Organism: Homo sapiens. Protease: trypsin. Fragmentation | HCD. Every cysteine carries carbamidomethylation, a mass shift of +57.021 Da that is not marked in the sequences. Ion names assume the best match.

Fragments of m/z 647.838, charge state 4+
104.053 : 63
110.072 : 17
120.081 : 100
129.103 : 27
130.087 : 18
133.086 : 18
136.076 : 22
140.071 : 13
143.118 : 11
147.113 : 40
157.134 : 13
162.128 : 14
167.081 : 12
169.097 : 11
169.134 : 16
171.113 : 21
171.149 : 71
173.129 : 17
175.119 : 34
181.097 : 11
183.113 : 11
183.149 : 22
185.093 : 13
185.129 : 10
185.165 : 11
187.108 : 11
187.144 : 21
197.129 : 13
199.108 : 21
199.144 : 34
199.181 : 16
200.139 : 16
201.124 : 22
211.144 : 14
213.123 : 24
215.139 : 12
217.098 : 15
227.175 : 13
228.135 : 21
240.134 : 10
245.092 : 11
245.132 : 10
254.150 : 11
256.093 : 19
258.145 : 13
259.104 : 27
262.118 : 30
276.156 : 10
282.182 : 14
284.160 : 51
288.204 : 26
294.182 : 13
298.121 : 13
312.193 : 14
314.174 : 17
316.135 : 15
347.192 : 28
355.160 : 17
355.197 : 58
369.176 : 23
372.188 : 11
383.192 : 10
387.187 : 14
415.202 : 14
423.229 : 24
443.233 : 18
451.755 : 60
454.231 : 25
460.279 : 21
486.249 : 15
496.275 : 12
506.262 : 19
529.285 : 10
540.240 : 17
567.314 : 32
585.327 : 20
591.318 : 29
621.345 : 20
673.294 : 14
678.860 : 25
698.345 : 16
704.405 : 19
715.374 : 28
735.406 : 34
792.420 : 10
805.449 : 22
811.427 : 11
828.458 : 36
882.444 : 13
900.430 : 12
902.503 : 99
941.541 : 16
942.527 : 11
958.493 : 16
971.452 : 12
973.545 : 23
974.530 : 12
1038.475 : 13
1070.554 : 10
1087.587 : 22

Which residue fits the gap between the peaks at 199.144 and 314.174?
They sit 115.030 apart, and that matches aspartate (D) (residue mass 115.027).

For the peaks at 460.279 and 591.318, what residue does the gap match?
Gap: 131.039 | Match: methionine (M) | Residue mass: 131.040

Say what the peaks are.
{"y1+ +K": 147.113, "y2+ +E": 276.156, "y3+ +A": 347.192, "y4+ +I": 460.279, "y5+ +M": 591.318, "y6+ +I": 704.405, "y7+ +T": 805.449, "y8+ +P": 902.503, "y8++": 451.755, "y9+ +A": 973.545, "y10+ +N": 1087.587, "b2+ +VV": 199.144, "b3+ +D": 314.174, "b6+ +ASI": 585.327, "y1-H2O+": 129.103, "y1-NH3+": 130.087, "y2-H2O+": 258.145, "y10-NH3+": 1070.554, "b5-H2O+": 454.231, "b6-H2O+": 567.314, "b9-H2O+": 882.444, "a2+": 171.149, "int SGN": 259.104, "int PTI-H2O": 294.182, "int MPS-H2O": 298.121, "int PTI": 312.193, "int MPS": 316.135, "int SGNL": 372.188, "int DASI": 387.187, "int PSMV": 415.202, "int PTIM": 443.233, "immonium M": 104.053}

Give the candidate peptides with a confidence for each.
* VVDASIMPSMVSGNLNAPTIMIAEK (0.99)